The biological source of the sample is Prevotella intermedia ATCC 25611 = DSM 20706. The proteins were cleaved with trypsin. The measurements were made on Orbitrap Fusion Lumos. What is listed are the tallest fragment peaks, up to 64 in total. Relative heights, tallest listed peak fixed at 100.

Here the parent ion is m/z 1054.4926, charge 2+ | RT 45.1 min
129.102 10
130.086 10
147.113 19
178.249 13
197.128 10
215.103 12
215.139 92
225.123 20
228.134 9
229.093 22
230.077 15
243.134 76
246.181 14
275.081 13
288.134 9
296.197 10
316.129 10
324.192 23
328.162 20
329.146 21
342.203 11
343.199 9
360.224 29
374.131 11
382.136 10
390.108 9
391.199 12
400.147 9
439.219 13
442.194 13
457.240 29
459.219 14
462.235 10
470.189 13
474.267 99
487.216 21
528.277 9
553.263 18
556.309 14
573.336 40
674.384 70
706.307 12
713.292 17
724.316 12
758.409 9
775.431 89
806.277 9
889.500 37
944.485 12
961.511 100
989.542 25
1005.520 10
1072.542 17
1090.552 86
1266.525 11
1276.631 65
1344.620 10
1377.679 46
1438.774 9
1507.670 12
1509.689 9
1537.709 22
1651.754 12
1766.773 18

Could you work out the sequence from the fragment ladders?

The 2+ precursor at m/z 1054.4926 corresponds to a neutral mass of 2106.971 Da.

y ions: C-terminus first, starting mass water plus a proton (19.018):
y1 147.113: +128.095 = K
y2 246.181: +99.068 = V
y3 360.224: +114.043 = N
y4 474.267: +114.043 = N
y5 573.336: +99.069 = V
y6 674.384: +101.048 = T
y7 775.431: +101.047 = T
y8 961.511: +186.080 = W
y9 1090.552: +129.041 = E
y10 1276.631: +186.079 = W
y11 1377.679: +101.048 = T
y12 1537.709: +160.030 = C(+57.02)
y13 1651.754: +114.045 = N
y14 1766.773: +115.019 = D
Last y ion to MH+: 341.20 = an unassigned stretch

b ladder (N-terminus first), start = proton (1.007):
b2 243.134: +242.127 = possibly E + L/I, or K + N (order not shown)
b3 342.203: +99.069 = V

That gives {242.127}VDNC[Carbamidomethyl]TWEWTTVNNVK; these steps do not settle the rest.

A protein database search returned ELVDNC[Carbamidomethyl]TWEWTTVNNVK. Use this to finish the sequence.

The gap of 242.127 is EL, calculated 242.127.
Whole peptide: calculated 2106.968 Da, measured 2106.971.

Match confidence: 99%
Explained peaks: y1-H2O (129.102), y1-NH3 (130.086), y1 (147.113), int VD (215.103), a2 (215.139), b2-H2O (225.123), int NN (229.093), int DN (230.077), b2 (243.134), y2 (246.181), int NC[Carbamidomethyl] (275.081), int TW (288.134), int WE (316.129), b3-H2O (324.192), int VNN (328.162), int VDN (329.146), b3 (342.203), y3-NH3 (343.199), y3 (360.224), int DNC[Carbamidomethyl] (390.108), b4-H2O (439.219), y4-NH3 (457.240), y4 (474.267), b5-H2O (553.263), y5-NH3 (556.309), y5 (573.336), y6 (674.384), b6-H2O (713.292), y7-NH3 (758.409), y7 (775.431), y8-NH3 (944.485), y8 (961.511), y9-H2O (1072.542), y9 (1090.552), y10 (1276.631), y11 (1377.679), y12 (1537.709), y13 (1651.754), y14 (1766.773)